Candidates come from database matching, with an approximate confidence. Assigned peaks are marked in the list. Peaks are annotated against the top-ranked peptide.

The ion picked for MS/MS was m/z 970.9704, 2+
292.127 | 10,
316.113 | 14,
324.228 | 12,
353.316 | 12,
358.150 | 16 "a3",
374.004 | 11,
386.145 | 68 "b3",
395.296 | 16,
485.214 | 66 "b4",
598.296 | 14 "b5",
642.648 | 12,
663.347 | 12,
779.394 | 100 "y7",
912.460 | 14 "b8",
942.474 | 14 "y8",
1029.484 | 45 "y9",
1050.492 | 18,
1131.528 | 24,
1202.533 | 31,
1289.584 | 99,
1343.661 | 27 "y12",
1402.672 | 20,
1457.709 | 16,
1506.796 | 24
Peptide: [Formyl]-GNWVLTNVSYPGSDYIK (prob. 0.40)
Precursor neutral mass: 1939.926 Da

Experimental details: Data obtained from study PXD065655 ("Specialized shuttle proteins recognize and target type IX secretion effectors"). The sample was taken from Flavobacterium johnsoniae. Experimental condition: strain: CJ1827 (streptomycin-resistant derivative of ATCC 17061); material: cell lysate; medium: Casitone Yeast Extract (CYE); extract: anti-GFP co-immunoprecipitation after DSSO cross-linking. Peptides were generated by digestion with trypsin. Spectrometer: Q Exactive Plus. Multiply charged fragments may be listed at their singly charged m/z, since the data were charge-deconvoluted.